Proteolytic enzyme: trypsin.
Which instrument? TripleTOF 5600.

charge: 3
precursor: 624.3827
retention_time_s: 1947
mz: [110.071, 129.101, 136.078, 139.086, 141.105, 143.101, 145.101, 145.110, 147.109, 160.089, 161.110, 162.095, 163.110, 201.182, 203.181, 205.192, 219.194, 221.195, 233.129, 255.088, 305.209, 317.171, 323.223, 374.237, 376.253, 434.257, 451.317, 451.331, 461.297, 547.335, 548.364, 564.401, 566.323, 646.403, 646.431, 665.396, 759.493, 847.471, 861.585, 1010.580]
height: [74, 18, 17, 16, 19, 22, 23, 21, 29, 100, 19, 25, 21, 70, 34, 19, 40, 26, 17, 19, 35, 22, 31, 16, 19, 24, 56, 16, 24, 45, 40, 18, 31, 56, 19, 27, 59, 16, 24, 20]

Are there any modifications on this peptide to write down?
Yes. To be listed: an iTRAQ 8-plex tag on the N-terminus and an iTRAQ 8-plex tag on K11.

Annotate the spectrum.
110.071 → imm. H
759.493 → b4
451.317 → y1
646.403 → b3
547.335 → b2
861.585 → y5
434.257 → b1
1010.580 → b6
564.401 → y2

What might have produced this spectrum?
  [+304.2054]-ELVLHNPVTLK[+304.2054], good, 90%

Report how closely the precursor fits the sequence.
Expected m/z 624.3907; deviation -12.7 ppm.

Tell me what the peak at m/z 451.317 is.
The peak at m/z 451.317 is y1: the last residue (K), charge 1+.

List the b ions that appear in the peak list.
b1, b2, b3, b4 and b6.